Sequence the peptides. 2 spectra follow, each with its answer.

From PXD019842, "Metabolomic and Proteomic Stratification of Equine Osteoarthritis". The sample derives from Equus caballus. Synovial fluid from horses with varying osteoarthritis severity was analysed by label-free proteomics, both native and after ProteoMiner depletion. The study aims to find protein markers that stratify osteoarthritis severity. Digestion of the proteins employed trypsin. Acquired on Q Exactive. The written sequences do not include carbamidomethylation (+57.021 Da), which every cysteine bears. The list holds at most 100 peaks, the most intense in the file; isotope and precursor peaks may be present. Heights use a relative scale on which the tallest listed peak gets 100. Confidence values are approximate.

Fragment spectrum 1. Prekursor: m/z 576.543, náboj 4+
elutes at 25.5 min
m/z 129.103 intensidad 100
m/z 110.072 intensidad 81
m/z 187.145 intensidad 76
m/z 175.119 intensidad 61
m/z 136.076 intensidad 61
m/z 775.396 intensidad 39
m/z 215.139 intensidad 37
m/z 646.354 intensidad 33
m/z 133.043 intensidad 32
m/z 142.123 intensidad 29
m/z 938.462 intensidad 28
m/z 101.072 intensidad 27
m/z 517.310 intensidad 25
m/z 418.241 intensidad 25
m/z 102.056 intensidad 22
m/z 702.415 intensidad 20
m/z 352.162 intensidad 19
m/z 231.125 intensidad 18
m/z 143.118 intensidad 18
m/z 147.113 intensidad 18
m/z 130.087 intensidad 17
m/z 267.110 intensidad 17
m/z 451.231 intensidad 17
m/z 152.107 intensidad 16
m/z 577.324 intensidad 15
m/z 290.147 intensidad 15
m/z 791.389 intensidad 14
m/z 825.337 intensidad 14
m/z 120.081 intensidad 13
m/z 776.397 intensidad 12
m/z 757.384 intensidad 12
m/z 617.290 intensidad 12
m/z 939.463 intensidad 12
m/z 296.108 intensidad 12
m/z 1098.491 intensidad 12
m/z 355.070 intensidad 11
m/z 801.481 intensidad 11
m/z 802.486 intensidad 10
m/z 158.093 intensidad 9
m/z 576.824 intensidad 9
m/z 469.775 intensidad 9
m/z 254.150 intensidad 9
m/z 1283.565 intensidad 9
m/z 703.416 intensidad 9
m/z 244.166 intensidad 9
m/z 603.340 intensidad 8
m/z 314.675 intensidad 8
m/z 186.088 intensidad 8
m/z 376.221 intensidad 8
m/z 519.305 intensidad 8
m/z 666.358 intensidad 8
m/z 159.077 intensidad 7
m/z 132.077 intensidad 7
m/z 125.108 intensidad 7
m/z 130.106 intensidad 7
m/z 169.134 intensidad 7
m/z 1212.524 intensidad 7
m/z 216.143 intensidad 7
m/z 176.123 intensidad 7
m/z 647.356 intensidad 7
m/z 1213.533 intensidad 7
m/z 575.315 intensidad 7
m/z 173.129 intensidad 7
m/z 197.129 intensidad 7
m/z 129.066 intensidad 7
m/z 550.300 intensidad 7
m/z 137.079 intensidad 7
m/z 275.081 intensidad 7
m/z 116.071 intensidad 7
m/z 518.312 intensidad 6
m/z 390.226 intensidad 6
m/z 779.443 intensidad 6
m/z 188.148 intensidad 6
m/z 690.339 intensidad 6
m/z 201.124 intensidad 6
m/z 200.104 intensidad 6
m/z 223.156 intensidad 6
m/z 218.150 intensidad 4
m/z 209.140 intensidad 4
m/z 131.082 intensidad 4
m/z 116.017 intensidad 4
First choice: LTGIKHELQANCYEEVKDR (very strong)
Share of listed intensity explained: 60%; Order not fixed by the main ion series: L1-T2, G3-E7, L8-Q9
Labelled peaks: imm Q 101.072, imm E 102.056, imm H 110.072, internal-TG-CO 131.082, imm C(cam) 133.043, imm Y 136.076, imm Y iso1 137.079, y1-NH3 158.093, internal-TG 159.077, y1 175.119, y1 iso1 176.123, internal-AN 186.088, a2 187.145, a2 iso1 188.148, b2-H2O 197.129, internal-QA 200.104, b2 215.139, b2 iso1 216.143, a3 244.166, b3-H2O 254.150, internal-HE 267.110, internal-NC 275.081, y2 290.147, y5-H2O 2+ 314.675, b7 2+ 390.226, y3 418.241, y4 517.310, y4 iso1 518.312, b11 2+ 603.340, y5 646.354, y5 iso1 647.356, y6-H2O 757.384, y6 775.396, y6 iso1 776.397, b7 779.443, y7 938.462, y7 iso1 939.463, y8 1098.491, y9 1212.524, y9 iso1 1213.533, y10 1283.565

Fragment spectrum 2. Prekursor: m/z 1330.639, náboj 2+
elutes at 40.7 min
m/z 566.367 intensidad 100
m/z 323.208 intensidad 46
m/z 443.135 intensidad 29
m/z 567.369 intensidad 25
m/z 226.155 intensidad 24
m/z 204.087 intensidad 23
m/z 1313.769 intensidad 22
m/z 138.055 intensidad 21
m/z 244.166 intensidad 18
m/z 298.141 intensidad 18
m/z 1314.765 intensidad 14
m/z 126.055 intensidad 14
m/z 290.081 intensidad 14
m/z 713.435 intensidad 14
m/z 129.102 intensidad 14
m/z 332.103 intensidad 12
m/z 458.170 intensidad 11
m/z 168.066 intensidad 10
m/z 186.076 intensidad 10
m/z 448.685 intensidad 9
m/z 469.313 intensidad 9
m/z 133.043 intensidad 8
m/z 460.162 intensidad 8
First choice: ECNGCPAECLGVGPSVFIFPPKPK (strong)
Share of listed intensity explained: 80%; Order not fixed by the main ion series: E1-C2, N3-V12, G13-I18, P21-K22, P23-K24
Labelled peaks: y1-H2O 129.102, imm C(cam) 133.043, y2-H2O 226.155, y2 244.166, b2 290.081, internal-PAE 298.141, internal-PPK 323.208, internal-CNG 332.103, b4-H2O 443.135, internal-CPAE 458.170, y4 469.313, y5 566.367, y5 iso1 567.369, y6 713.435, y12 1313.769, y12 iso1 1314.765